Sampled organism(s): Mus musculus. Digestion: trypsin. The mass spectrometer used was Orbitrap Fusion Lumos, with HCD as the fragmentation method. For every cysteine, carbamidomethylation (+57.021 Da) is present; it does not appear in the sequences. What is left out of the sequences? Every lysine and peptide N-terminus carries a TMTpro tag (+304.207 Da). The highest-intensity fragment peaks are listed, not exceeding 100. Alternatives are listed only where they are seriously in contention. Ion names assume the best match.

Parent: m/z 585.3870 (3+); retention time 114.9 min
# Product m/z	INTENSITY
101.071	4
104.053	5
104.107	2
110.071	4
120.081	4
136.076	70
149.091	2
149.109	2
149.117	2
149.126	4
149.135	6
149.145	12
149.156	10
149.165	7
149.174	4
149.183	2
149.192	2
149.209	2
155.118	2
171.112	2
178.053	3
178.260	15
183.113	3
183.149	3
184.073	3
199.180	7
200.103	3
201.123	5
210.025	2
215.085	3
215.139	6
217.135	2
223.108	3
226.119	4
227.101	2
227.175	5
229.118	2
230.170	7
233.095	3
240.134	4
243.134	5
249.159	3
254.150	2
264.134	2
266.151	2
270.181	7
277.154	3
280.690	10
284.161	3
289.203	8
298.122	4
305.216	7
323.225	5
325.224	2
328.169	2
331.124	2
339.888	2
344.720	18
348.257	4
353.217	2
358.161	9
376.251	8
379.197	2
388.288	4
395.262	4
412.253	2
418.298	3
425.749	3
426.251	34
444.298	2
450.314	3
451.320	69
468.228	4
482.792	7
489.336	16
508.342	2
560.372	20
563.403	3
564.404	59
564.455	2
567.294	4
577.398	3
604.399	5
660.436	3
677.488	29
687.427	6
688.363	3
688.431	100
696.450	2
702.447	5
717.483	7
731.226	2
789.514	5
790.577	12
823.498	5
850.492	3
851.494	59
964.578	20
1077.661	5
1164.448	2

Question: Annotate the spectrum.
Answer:
451.32: y1 +K
564.40: y2 +L
677.49: y3 +L
790.58: y4 +L
376.25: b1 +A
489.34: b2 +L
560.37: b3 +A
688.43: b4 +Q
851.49: b5 +Y
964.58: b6 +L
1077.66: b7 +L
348.26: a1
660.44: a4
823.50: a5
199.18: internal-LL-28
200.10: internal-AQ
227.18: internal-LL
249.16: internal-YL-28
277.15: internal-YL
101.07: Q immonium
136.08: Y immonium
305.22: cleaved tag

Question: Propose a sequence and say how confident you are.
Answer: ALAQYLLLLK
Est. probability: 0.99

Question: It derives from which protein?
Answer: Peroxisomal membrane protein 2 (Pxmp2, P42925), residues 21 to 30.

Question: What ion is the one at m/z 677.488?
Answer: The identity of the m/z 677.488 peak is y3: the last 3 residues (LLK), charge 1+.

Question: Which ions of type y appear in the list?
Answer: y1, y2, y3 and y4.